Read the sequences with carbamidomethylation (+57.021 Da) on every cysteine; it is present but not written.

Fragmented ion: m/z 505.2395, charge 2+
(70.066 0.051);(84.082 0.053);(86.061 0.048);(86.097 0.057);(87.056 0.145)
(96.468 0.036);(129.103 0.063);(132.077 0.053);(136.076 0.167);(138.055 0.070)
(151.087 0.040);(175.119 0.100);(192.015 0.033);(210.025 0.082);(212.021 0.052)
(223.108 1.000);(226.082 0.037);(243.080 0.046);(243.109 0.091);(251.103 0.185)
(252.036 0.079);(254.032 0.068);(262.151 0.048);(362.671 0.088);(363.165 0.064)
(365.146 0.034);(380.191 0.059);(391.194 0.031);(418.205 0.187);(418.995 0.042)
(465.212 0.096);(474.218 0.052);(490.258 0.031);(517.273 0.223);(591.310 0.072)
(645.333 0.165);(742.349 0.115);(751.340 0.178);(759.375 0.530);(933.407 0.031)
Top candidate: SYNQVNER
Assignment confidence: 99%
Other candidates: none
Theoretical neutral mass: 1008.4625 Da
Mass error: +2.0 ppm
Bonds covered: 5 of 7
Source protein: long-chain-fatty-acid--CoA ligase (WBGene00110235, A0A2A6D3E8)
Organism: Pristionchus pacificus
Neutral mass: 1008.464 Da
Order taken from the database: S1-Y2, N6-E7
Identified fragments: 175.12 = y1 +R, 418.21 = y3 +NE, 517.27 = y4 +V, 645.33 = y5 +Q, 759.38 = y6 +N, 380.19 = y6++, 251.10 = b2 +SY, 365.15 = b3 +N, 742.35 = y6-NH3, 223.11 = a2, 243.11 = internal-NQ, 87.06 = N immonium, 136.08 = Y immonium

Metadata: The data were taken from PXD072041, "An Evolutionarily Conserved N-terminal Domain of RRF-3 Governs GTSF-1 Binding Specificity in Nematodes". Organisms in this study: Caenorhabditis briggsae and Pristionchus pacificus. Recorded for this sample: material: whole animals (gravid adults); genotype: wild type; treatment: IgG control (rabbit IgG); time: adult; extract: immunoprecipitation. Proteins were digested with trypsin. The peptide ions were fragmented by HCD; the mass spectrometer was Q Exactive Plus.